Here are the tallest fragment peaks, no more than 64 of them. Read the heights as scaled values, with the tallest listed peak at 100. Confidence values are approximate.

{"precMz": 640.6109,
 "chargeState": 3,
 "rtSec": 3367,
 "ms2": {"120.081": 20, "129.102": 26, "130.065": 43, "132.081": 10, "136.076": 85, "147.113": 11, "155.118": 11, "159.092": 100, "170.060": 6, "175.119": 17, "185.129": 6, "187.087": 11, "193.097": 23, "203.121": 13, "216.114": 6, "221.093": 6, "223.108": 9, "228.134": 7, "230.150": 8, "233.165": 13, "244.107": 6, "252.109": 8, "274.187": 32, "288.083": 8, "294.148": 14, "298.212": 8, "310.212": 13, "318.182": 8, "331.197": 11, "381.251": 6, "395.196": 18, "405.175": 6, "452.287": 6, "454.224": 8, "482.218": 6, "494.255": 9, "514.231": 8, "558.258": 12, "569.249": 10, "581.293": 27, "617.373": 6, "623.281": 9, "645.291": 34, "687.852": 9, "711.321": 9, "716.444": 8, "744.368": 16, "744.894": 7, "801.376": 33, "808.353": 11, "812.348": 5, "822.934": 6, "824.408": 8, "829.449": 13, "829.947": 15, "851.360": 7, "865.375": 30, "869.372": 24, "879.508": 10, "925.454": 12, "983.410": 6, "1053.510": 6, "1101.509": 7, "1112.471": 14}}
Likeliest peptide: VMNHSWGGWGYSYTM[Oxidation]K (confidence 99%)
PTMs: oxidation on M15
Elemental formula: C87H118N22O24S2
Calculated mass: 1918.8131 Da
Precursor error: -1.1 ppm
Explained intensity: 58%
Bonds covered: 11 of 15
Stretches of unproven order: V1-H4, W6-G7
Fragment assignments:
147.113 → y1
294.148 → y2
395.196 → y3
558.258 → y4
645.291 → y5
808.353 → y6
865.375 → y7
482.218 → b4
569.249 → b5
812.348 → b7
869.372 → b8
1112.471 → b10
129.102 → y1-H2O
230.150 → y2-CH4SO
331.197 → y3-CH4SO
581.293 → y5-CH4SO
801.376 → y7-CH4SO
851.360 → b8-H2O
203.121 → a2
454.224 → a4
193.097 → int GY-CO
216.114 → int WG-CO
221.093 → int GY
244.107 → int WG
252.109 → int NH
136.076 → immonium Y
159.092 → immonium W

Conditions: The sample was taken from Fervidobacterium pennivorans DSM 9078. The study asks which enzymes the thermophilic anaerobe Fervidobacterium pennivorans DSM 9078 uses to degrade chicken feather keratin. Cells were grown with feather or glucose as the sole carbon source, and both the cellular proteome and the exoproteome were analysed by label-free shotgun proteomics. Experimental condition: strain: DSM 9078; genome: CP003260. Proteins were cut into peptides with trypsin. Data were collected on Orbitrap Exploris 480.